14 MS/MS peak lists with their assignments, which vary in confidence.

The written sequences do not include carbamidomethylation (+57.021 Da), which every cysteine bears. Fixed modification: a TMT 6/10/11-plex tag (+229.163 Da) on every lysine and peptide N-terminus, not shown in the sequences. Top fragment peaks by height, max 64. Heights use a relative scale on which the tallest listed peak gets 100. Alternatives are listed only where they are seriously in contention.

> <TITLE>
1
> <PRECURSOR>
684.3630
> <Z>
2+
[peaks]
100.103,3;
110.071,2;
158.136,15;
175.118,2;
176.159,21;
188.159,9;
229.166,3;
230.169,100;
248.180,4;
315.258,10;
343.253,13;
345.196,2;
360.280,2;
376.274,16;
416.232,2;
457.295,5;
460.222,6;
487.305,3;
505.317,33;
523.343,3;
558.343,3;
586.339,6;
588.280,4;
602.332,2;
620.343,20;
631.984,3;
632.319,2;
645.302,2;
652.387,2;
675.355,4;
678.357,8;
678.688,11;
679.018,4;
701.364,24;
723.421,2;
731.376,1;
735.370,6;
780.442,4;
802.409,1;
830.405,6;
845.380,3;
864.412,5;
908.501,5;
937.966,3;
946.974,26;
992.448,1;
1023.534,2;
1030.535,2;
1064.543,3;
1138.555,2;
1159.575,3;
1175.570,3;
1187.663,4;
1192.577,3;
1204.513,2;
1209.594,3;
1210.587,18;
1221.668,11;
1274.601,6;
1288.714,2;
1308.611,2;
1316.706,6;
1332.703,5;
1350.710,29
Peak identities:
- y1, 376.274
- y2, 523.343
- y3, 652.387
- y4, 723.421
- y6, 908.501
- y7, 1023.534
- b1, 345.196
- b2, 460.222
- b4, 645.302
- b6, 845.380
- b7, 992.448
- prec-H2O(2+), 675.355
- cleaved tag, 230.169
Assignment: DDGQAEFK
Confidence: leaning
Other candidates: DDQGAEFK (doubtful)
The peaks leave doubt about the order of one residue pair.
Observed mass: 1366.711 Da

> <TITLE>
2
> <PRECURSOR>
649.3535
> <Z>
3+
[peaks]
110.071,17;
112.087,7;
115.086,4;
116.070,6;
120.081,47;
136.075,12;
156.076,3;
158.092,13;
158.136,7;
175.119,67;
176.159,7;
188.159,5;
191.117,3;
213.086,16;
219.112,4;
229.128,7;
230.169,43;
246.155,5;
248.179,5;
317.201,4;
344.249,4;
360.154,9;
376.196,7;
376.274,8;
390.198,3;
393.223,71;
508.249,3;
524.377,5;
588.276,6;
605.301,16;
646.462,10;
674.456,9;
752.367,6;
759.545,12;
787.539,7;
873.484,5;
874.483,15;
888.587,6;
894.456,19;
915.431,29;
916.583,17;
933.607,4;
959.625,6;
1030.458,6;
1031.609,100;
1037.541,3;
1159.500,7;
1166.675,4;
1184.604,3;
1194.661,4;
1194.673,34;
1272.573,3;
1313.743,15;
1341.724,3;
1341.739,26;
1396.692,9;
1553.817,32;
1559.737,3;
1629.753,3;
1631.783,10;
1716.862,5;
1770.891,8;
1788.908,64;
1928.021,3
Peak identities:
- y1, 175.119
- y2, 246.155
- y3, 393.223
- y4, 508.249
- y5, 605.301
- y6, 752.367
- y7, 915.431
- y8, 1030.458
- y9, 1159.500
- y10, 1272.573
- b1, 317.201
- b2, 674.456
- b3, 787.539
- b4, 916.583
- b5, 1031.609
- b6, 1194.673
- b7, 1341.739
- b9, 1553.817
- y1-NH3, 158.092
- y2-NH3, 229.128
- y3-NH3, 376.196
- y5-NH3, 588.276
- a2, 646.462
- a3, 759.545
- a4, 888.587
- a6, 1166.675
- a7, 1313.743
- FA-CO internal, 191.117
- PD internal, 213.086
- FA internal, 219.112
- FPD internal, 360.154
- immonium R-NH3, 112.087
- immonium F, 120.081
- immonium Y, 136.075
- cleaved tag, 230.169
Assignment: SKIEDYFPDFAR
Confidence: confident
Other candidates: none
Precursor mass error: +1.8 ppm
Observed mass: 1945.039 Da

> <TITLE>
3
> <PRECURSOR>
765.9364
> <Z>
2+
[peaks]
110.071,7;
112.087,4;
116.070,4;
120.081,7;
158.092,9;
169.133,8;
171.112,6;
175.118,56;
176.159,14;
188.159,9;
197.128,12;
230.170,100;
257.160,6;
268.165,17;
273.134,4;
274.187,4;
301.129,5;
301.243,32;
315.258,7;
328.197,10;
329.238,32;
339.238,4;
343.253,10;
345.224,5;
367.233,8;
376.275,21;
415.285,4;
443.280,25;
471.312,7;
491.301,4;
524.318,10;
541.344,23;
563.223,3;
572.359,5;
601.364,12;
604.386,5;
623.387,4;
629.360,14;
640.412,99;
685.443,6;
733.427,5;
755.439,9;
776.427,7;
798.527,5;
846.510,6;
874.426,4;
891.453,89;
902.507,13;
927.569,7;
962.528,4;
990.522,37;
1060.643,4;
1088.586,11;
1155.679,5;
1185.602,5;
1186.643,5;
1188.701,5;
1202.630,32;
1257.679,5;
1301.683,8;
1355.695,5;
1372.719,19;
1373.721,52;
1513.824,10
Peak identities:
- y1, 175.118
- y2, 274.187
- y3, 345.224
- y5, 541.344
- y6, 640.412
- y7, 755.439
- y8, 902.507
- y9, 1088.586
- y10, 1202.630
- b1, 329.238
- b2, 443.280
- b3, 629.360
- b4, 776.427
- b5, 891.453
- b6, 990.522
- b8, 1186.643
- b9, 1257.679
- y1-NH3, 158.092
- y2-NH3, 257.160
- y3-NH3, 328.197
- y5-NH3, 524.318
- y6-NH3, 623.387
- y10-NH3, 1185.602
- b5-NH3, 874.426
- a1, 301.243
- a2, 415.285
- a3, 601.364
- a6, 962.528
- VP-CO internal, 169.133
- VA internal, 171.112
- VP internal, 197.128
- PVA internal, 268.165
- NW-CO internal, 273.134
- NW internal, 301.129
- VPVA internal, 367.233
- NWFD internal, 563.223
- immonium R-NH3, 112.087
- immonium F, 120.081
- cleaved tag, 230.170
Assignment: VNWFDVPVAVR
Confidence: confident
Other candidates: none
Precursor mass error: +1.6 ppm
Protein match: F5/8 type C domain-containing protein (NEMVEDRAFT_v1g66064, A7RN56)
Position in protein: 111-121
Protein's organism: Nematostella vectensis
Observed mass: 1529.858 Da

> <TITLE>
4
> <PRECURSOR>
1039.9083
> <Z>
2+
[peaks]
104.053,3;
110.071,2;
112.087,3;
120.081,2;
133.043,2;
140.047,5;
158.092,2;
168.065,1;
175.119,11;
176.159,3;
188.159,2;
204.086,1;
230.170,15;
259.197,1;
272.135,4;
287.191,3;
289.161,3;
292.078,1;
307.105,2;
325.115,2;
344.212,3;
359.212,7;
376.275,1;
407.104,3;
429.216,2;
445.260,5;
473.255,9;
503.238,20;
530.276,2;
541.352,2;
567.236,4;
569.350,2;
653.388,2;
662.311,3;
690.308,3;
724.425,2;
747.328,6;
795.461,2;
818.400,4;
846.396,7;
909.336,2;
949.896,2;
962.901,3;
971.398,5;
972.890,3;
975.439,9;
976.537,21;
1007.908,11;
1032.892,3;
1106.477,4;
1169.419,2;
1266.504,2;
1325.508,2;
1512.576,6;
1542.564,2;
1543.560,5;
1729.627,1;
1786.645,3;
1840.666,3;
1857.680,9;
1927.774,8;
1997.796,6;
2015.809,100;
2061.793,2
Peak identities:
- y1, 175.119
- y2, 289.161
- y4, 567.236
- b1, 287.191
- b2, 344.212
- b3, 473.255
- b4, 530.276
- b5, 690.308
- b6, 747.328
- b7, 846.396
- b8, 975.439
- b9, 1106.477
- b10, 1266.504
- b12, 1512.576
- y1-NH3, 158.092
- y2-NH3, 272.135
- y4-CH4SO, 503.238
- y7-CH4SO, 909.336
- y9-CH4SO, 1169.419
- y11-CH4SO, 1325.508
- y13-CH4SO, 1542.564
- a1, 259.197
- a3, 445.260
- a5, 662.311
- a7, 818.400
- prec-CH4SO(2+), 1007.908
- CMD internal, 407.104
- immonium M, 104.053
- immonium R-NH3, 112.087
- immonium C(cam), 133.043
- cleaved tag, 230.170
Assignment: GGEGCGVEMCMDM[Oxidation]MNR
Confidence: tentative
Other candidates: GGEGCGVEMCMDMM[Oxidation]NR (tentative)
The peaks do not settle the modification site.
Protein match: ShKT domain-containing protein (NEMVEDRAFT_v1g214461, A7SMA6)
Position in protein: 64-79
Protein's organism: Nematostella vectensis
Observed mass: 2077.802 Da

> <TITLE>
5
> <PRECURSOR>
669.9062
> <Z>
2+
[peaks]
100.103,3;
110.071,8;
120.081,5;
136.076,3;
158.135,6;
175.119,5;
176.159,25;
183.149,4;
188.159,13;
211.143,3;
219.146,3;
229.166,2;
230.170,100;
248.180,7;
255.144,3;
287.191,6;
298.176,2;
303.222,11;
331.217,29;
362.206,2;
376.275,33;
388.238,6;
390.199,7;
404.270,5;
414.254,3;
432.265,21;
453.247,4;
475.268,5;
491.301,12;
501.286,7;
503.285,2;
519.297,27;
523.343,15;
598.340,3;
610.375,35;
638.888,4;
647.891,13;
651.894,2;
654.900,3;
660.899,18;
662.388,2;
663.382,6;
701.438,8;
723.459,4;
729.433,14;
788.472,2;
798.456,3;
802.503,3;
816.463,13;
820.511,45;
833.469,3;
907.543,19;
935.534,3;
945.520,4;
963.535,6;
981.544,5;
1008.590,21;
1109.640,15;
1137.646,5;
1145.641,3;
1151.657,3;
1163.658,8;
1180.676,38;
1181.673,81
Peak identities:
- y1, 376.275
- y2, 523.343
- y3, 610.375
- y4, 723.459
- y5, 820.511
- y6, 907.543
- y7, 1008.590
- b1, 331.217
- b2, 432.265
- b3, 519.297
- b5, 729.433
- b6, 816.463
- b7, 963.535
- y5-H2O, 802.503
- b2-H2O, 414.254
- b3-H2O, 501.286
- b4-H2O, 598.340
- b6-H2O, 798.456
- b7-H2O, 945.520
- a1, 303.222
- a2, 404.270
- a3, 491.301
- a5, 701.438
- a6, 788.472
- a7, 935.534
- prec-H2O(2+), 660.899
- PI-CO internal, 183.149
- PI internal, 211.143
- SPI internal, 298.176
- immonium F, 120.081
- cleaved tag, 230.170
Assignment: TTSPISFK
Confidence: confident
Other candidates: none
Precursor mass error: +1.3 ppm
Protein match: VWFA domain-containing protein (NEMVEDRAFT_v1g207953, A7S7E3)
Position in protein: 4482-4489
Protein's organism: Nematostella vectensis
Observed mass: 1337.798 Da

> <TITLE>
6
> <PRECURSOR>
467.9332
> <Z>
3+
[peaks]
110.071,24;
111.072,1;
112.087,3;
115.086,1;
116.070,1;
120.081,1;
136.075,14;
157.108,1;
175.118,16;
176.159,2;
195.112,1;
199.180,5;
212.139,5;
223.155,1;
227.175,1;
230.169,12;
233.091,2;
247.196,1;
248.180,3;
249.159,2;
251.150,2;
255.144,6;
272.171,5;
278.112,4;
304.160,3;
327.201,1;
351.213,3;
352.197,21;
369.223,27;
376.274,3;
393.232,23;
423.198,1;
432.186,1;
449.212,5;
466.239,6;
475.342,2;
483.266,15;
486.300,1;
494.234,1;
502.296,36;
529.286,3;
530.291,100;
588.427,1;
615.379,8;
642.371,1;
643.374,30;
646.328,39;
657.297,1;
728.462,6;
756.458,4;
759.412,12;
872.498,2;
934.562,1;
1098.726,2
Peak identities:
- y1, 175.118
- y2, 272.171
- y3, 369.223
- y4, 483.266
- y5, 646.328
- y6, 759.412
- y7, 872.498
- b1, 393.232
- b2, 530.291
- b3, 643.374
- b4, 756.458
- y1-H2O, 157.108
- y2-NH3, 255.144
- y3-H2O, 351.213
- y3-NH3, 352.197
- y4-NH3, 466.239
- a2, 502.296
- a3, 615.379
- a4, 728.462
- PP internal, 195.112
- LI-CO internal, 199.180
- HL-CO internal, 223.155
- LI internal, 227.175
- HL internal, 251.150
- YN internal, 278.112
- immonium H, 110.071
- immonium R-NH3, 112.087
- immonium Y, 136.075
- cleaved tag, 230.169
Assignment: YHLIYNPPR
Confidence: confident
Other candidates: none
Precursor mass error: +0.7 ppm
Protein match: Adenylate kinase 8 (NEMVEDRAFT_v1g98446, A7RYZ3)
Position in protein: 390-398
Protein's organism: Nematostella vectensis
Observed mass: 1400.778 Da

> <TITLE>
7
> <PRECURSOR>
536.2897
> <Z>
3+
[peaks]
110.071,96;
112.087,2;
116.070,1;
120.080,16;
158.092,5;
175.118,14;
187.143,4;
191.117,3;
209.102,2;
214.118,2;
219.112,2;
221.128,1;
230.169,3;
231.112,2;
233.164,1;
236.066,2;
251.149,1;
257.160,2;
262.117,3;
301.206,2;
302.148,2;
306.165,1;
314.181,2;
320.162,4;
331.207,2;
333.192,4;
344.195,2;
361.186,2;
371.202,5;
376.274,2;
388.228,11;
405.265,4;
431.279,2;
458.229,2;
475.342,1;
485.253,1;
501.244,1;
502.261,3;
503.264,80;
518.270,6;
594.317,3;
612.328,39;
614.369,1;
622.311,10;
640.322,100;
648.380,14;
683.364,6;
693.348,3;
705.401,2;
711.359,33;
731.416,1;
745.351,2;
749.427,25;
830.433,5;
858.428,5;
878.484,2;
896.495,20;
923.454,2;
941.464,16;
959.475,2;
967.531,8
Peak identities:
- y1, 175.118
- y3, 331.207
- y4, 388.228
- y6, 648.380
- y7, 749.427
- y8, 896.495
- y9, 967.531
- b1, 301.206
- b3, 503.264
- b4, 640.322
- b5, 711.359
- b6, 858.428
- b7, 959.475
- y1-NH3, 158.092
- y2-NH3, 257.160
- y3-NH3, 314.181
- y4-NH3, 371.202
- y5-NH3, 518.270
- y7-H2O, 731.416
- y8-H2O, 878.484
- b3-H2O, 485.253
- b4-H2O, 622.311
- b5-H2O, 693.348
- b7-H2O, 941.464
- a4, 612.328
- a5, 683.364
- a6, 830.433
- AF-CO internal, 191.117
- HA internal, 209.102
- GGV internal, 214.118
- AF internal, 219.112
- FGG internal, 262.117
- AFT-H2O internal, 302.148
- AFT internal, 320.162
- FGGV internal, 361.186
- immonium H, 110.071
- immonium R-NH3, 112.087
- immonium F, 120.080
- cleaved tag, 230.169
Assignment: ASDHAFTIFGGVR
Confidence: confident
Other candidates: none
Precursor mass error: +0.4 ppm
Protein match: Uncharacterized protein (NEMVEDRAFT_v1g207976, A7S7G8)
Position in protein: 654-666
Protein's organism: Nematostella vectensis
Observed mass: 1605.847 Da

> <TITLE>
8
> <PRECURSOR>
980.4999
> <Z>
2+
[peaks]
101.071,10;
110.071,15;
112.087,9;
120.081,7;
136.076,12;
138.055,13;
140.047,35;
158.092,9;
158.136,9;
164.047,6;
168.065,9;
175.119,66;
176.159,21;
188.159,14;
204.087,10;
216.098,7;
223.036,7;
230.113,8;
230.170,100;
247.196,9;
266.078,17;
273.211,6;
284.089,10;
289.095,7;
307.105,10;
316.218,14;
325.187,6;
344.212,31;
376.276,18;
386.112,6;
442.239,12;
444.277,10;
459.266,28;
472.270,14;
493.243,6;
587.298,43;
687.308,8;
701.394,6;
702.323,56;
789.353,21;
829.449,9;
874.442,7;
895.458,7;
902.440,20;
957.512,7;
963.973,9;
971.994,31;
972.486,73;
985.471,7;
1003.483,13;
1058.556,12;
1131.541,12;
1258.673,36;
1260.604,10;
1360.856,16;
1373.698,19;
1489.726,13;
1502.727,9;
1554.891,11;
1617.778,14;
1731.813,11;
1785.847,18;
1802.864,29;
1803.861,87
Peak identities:
- y1, 175.119
- y4, 459.266
- y6, 701.394
- y7, 829.449
- y8, 957.512
- y9, 1058.556
- y11, 1258.673
- y12, 1373.698
- b1, 344.212
- b2, 472.270
- b3, 587.298
- b4, 702.323
- b5, 789.353
- b6, 902.440
- b7, 1003.483
- b8, 1131.541
- y1-NH3, 158.092
- y4-NH3, 442.239
- b7-H2O, 985.471
- a1, 316.218
- a2, 444.277
- a6, 874.442
- TQ internal, 230.113
- immonium Q, 101.071
- immonium R-NH3, 112.087
- cleaved tag, 230.170
Assignment: NQDDSITQQLENGIR
Confidence: confident
Other candidates: none
Precursor mass error: -0.4 ppm
Protein match: Uncharacterized protein (NEMVEDRAFT_v1g197356, A7RHW6)
Position in protein: 13-27
Protein's organism: Nematostella vectensis
Observed mass: 1958.985 Da

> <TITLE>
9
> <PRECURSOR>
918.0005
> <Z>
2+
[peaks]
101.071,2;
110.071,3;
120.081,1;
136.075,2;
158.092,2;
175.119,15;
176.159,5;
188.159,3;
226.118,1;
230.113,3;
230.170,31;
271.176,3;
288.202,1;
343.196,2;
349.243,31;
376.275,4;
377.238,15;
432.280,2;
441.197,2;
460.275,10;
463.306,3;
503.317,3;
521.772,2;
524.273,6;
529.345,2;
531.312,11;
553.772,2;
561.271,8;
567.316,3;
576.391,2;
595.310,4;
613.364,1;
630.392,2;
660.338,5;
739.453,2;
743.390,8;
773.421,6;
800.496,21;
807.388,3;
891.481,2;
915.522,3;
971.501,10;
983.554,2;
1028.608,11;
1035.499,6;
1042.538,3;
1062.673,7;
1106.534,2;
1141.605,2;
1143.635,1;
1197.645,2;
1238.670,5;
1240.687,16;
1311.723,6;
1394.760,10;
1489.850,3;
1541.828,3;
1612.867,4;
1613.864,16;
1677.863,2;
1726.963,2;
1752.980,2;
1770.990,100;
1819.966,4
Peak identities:
- y1, 175.119
- y2, 288.202
- y4, 529.345
- y5, 630.392
- y7, 800.496
- y8, 915.522
- y9, 1028.608
- y10, 1143.635
- y11, 1240.687
- y12, 1311.723
- b1, 377.238
- b2, 524.273
- b3, 595.310
- b5, 807.388
- b7, 1035.499
- b8, 1106.534
- y1-NH3, 158.092
- y2-NH3, 271.176
- y5-NH3, 613.364
- y13-CH4SO, 1394.760
- b2-CH4SO, 460.275
- b3-CH4SO, 531.312
- b5-CH4SO, 743.390
- b7-CH4SO, 971.501
- b8-CH4SO, 1042.538
- b9-CH4SO, 1141.605
- a1, 349.243
- a3, 567.316
- TQL internal, 343.196
- PDID internal, 441.197
- immonium Q, 101.071
- immonium F, 120.081
- cleaved tag, 230.170
Assignment: FM[Oxidation]APDIDAVTQLLR
Confidence: confident
Other candidates: none
Precursor mass error: +0.2 ppm
Protein match: Histidine ammonia-lyase (NEMVEDRAFT_v1g160941, A7RNI1)
Position in protein: 596-609
Protein's organism: Nematostella vectensis
Observed mass: 1833.986 Da

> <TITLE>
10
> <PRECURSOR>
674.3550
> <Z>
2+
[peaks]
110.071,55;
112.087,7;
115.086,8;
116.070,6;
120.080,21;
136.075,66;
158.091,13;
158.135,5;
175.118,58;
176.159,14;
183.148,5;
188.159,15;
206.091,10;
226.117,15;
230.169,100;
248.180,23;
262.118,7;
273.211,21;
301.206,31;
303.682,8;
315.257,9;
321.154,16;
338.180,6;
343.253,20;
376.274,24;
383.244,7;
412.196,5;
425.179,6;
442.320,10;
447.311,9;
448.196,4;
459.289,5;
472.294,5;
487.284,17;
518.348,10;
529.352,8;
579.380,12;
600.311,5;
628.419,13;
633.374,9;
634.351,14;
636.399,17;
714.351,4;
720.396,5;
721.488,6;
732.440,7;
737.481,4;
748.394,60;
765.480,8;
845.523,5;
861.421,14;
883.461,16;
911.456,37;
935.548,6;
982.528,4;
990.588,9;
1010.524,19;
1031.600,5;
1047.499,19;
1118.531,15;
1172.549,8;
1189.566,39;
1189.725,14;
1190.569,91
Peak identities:
- y1, 175.118
- y2, 338.180
- y4, 600.311
- y5, 714.351
- y6, 861.421
- y7, 1047.499
- b1, 301.206
- b2, 487.284
- b3, 634.351
- b4, 748.394
- b5, 911.456
- b6, 1010.524
- y1-NH3, 158.091
- y2-NH3, 321.154
- a1, 273.211
- a2, 459.289
- a4, 720.396
- a5, 883.461
- a6, 982.528
- FNY internal, 425.179
- WFN internal, 448.196
- immonium R-NH3, 112.087
- immonium F, 120.080
- immonium Y, 136.075
- cleaved tag, 230.169
Assignment: AWFNYVYR
Confidence: confident
Other candidates: none
Precursor mass error: -1.5 ppm
Protein match: Chitin-binding type-2 domain-containing protein (NEMVEDRAFT_v1g214762, A7SN03)
Position in protein: 431-438
Protein's organism: Nematostella vectensis
Observed mass: 1346.695 Da

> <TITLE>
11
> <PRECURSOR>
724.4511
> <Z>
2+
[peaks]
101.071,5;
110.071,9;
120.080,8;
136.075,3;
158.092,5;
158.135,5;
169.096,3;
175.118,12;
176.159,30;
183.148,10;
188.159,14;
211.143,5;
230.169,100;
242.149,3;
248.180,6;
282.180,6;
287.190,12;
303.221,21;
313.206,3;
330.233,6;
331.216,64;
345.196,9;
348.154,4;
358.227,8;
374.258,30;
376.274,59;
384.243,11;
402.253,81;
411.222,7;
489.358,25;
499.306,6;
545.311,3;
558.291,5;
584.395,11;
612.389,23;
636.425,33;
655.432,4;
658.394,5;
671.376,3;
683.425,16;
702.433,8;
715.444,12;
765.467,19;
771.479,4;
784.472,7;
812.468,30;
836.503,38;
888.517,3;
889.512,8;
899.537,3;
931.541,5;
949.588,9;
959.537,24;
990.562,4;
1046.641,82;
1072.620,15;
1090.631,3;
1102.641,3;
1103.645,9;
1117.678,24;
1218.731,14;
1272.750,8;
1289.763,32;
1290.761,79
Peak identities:
- y1, 376.274
- y2, 489.358
- y3, 636.425
- y4, 765.467
- y5, 836.503
- y6, 949.588
- y7, 1046.641
- y8, 1117.678
- b1, 331.216
- b2, 402.253
- b3, 499.306
- b4, 612.389
- b5, 683.425
- b6, 812.468
- b7, 959.537
- b8, 1072.620
- b2-H2O, 384.243
- a1, 303.221
- a2, 374.258
- a4, 584.395
- a5, 655.432
- a6, 784.472
- a7, 931.541
- prec-H2O(2+), 715.444
- AP internal, 169.096
- PI-CO internal, 183.148
- PI internal, 211.143
- API internal, 282.180
- AEF internal, 348.154
- PIAE internal, 411.222
- PIAEF internal, 558.291
- PIAEFL internal, 671.376
- immonium F, 120.080
- cleaved tag, 230.169
Assignment: TAPIAEFLK
Confidence: confident
Other candidates: none
Precursor mass error: +1.7 ppm
Protein match: Replication factor C subunit 2 (NEMVEDRAFT_v1g209082, A7SA25)
Position in protein: 322-330
Protein's organism: Nematostella vectensis
Observed mass: 1446.888 Da

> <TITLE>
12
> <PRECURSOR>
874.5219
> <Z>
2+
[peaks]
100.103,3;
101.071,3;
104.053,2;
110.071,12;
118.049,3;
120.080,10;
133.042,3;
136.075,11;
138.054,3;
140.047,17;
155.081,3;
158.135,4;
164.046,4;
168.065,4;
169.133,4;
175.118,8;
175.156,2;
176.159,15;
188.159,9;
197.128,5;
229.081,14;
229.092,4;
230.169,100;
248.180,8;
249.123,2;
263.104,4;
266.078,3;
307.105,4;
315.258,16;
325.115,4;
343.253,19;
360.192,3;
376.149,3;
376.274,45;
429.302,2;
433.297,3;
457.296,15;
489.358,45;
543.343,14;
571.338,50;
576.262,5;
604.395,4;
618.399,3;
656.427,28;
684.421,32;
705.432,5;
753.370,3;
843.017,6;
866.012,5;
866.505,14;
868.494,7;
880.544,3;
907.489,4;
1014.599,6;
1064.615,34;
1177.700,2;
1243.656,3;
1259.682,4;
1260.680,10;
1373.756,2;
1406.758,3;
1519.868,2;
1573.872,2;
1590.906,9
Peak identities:
- y1, 376.274
- y2, 489.358
- y4, 705.432
- y5, 868.494
- y7, 1064.615
- y8, 1177.700
- b1, 343.253
- b2, 457.296
- b3, 571.338
- b4, 684.421
- b6, 880.544
- b9, 1259.682
- a1, 315.258
- a2, 429.302
- a3, 543.343
- a4, 656.427
- prec-NH3(2+), 866.012
- PV-CO internal, 169.133
- PV internal, 197.128
- NN internal, 229.092
- PVY internal, 360.192
- PVYTD internal, 576.262
- immonium Y, 136.075
- cleaved tag, 230.169
Assignment: LNNIPVYTDIK
Confidence: confident
Other candidates: none
Precursor mass error: +0.4 ppm
Protein match: Large ribosomal subunit protein mL49 (NEMVEDRAFT_v1g130200, A7SSQ9)
Position in protein: 24-34
Protein's organism: Nematostella vectensis
Observed mass: 1747.029 Da

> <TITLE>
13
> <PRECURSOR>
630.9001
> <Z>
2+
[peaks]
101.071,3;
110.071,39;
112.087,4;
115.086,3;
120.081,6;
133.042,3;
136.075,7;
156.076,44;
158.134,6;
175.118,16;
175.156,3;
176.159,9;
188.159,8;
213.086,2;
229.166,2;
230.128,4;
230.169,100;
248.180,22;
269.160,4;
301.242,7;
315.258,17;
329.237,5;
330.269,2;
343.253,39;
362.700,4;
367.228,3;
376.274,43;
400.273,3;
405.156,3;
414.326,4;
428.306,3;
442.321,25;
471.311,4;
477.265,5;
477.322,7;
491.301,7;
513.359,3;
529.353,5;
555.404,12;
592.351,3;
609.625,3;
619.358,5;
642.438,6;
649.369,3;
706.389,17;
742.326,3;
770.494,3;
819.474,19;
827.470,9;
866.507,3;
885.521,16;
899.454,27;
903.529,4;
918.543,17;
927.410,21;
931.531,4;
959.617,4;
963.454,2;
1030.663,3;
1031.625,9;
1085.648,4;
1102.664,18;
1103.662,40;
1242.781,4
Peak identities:
- y1, 376.274
- y2, 491.301
- y3, 592.351
- y4, 706.389
- y5, 819.474
- y6, 918.543
- b1, 343.253
- b2, 442.321
- b3, 555.404
- b5, 770.494
- b6, 885.521
- a1, 315.258
- a2, 414.326
- cleaved tag, 230.169
Assignment: IVLNTDK
Confidence: confident
Other candidates: none
Precursor mass error: +0.1 ppm
Protein match: SMC hinge domain-containing protein (NEMVEDRAFT_v1g170847, A7SI31)
Position in protein: 1203-1209
Protein's organism: Nematostella vectensis
Observed mass: 1259.786 Da

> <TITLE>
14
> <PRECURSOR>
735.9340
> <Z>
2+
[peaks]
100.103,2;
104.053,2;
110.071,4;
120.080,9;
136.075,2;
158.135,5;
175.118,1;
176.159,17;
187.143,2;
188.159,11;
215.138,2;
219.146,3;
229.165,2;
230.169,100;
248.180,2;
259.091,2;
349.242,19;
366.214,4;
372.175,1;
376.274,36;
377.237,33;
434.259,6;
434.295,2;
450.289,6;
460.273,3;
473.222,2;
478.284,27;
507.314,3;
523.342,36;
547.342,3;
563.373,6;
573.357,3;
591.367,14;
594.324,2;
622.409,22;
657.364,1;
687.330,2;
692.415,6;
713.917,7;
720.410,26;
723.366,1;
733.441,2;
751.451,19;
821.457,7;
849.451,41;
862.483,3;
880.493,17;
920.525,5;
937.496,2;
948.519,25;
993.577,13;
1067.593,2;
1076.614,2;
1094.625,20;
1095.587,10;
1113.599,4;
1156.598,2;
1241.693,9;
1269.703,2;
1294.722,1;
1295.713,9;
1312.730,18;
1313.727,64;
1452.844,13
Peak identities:
- y1, 376.274
- y2, 523.342
- y3, 622.409
- y4, 751.451
- y5, 880.493
- y6, 993.577
- y7, 1094.625
- b1, 377.237
- b2, 478.284
- b3, 591.367
- b4, 720.410
- b5, 849.451
- b6, 948.519
- b7, 1095.587
- y4-H2O, 733.441
- y5-H2O, 862.483
- y7-H2O, 1076.614
- b2-H2O, 460.273
- b3-H2O, 573.357
- a1, 349.242
- a2, 450.289
- a3, 563.373
- a4, 692.415
- a5, 821.457
- a6, 920.525
- a7, 1067.593
- TL-CO internal, 187.143
- TL internal, 215.138
- EE internal, 259.091
- LEE internal, 372.175
- TLEE internal, 473.222
- immonium F, 120.080
- cleaved tag, 230.169
Assignment: FTLEEVFK
Confidence: confident
Other candidates: none
Precursor mass error: -0.1 ppm
Observed mass: 1469.853 Da

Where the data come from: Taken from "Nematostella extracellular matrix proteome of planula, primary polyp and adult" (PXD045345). Source species: Nematostella vectensis. Protease for the digest: trypsin. The spectra were recorded on Q Exactive.